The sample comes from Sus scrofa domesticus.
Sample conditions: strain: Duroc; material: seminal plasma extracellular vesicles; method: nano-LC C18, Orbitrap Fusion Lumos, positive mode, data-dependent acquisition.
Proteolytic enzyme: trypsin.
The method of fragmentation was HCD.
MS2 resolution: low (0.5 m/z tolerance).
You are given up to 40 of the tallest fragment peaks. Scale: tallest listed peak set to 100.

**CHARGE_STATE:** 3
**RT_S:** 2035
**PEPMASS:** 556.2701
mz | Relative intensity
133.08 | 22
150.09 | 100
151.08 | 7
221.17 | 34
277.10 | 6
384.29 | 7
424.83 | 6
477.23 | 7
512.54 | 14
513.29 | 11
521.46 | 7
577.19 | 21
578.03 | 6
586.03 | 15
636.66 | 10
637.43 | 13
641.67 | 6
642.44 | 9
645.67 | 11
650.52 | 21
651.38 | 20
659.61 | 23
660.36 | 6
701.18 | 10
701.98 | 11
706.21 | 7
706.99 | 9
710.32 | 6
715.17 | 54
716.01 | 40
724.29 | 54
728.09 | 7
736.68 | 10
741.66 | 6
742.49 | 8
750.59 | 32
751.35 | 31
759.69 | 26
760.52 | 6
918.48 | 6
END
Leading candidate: QGNTKQRIDEFEAM
Match confidence: high, 90%
Other contenders: none in contention
Formula: C69H111N21O25S | Theoretical neutral mass: 1665.7781 Da | Intensity explained: 51% | Cleavages seen: 6 of 13 | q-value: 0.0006
Annotation: 150.09 y1 | 724.29 b12(2+) | 221.17 y2 | 750.59 b13-H2O(2+) | 759.69 b13(2+) | 659.61 b11(2+) | 577.19 b10-H2O(2+) or b10-NH3(2+) | 650.52 b11-H2O(2+) | 586.03 b10(2+) | 512.54 b9-H2O(2+) | 521.46 b9(2+) | 384.29 b4-NH3 | 741.66 y12(2+)